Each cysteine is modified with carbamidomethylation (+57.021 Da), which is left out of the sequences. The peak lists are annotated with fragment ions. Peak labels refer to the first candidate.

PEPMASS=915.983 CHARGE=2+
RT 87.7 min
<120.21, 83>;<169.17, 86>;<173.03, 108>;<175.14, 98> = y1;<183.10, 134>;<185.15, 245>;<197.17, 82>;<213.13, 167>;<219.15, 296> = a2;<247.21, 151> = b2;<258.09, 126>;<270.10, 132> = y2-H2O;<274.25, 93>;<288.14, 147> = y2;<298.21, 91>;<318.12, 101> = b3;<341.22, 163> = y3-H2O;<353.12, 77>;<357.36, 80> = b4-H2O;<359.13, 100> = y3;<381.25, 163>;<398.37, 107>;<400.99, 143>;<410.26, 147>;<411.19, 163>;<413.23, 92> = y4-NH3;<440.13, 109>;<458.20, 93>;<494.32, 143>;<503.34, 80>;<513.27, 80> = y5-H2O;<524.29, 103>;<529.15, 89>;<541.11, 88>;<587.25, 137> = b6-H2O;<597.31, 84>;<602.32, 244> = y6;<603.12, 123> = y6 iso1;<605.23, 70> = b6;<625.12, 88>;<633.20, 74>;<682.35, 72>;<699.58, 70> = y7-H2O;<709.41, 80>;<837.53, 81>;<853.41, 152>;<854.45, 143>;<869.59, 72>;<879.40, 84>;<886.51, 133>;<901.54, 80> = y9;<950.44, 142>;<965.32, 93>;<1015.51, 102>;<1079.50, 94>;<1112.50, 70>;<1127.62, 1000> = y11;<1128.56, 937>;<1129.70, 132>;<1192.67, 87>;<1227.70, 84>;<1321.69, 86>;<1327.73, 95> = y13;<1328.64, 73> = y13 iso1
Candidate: FVAGETVPEALDATAALR
Probability: 99%
Other candidates: n/a
Modifications: none
Chemical formula: C81H131N21O27
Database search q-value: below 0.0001
Order not fixed by the main ion series: F1-V2, G4-E5, P8-E9, A10-D12, A13-A15

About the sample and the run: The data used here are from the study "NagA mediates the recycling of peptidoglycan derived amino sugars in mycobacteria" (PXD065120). Sample organism: Mycolicibacterium smegmatis. Digestion of the proteins employed trypsin. Instrument: Orbitrap Fusion. Fragments were measured at unit resolution, so match them within 0.5 m/z.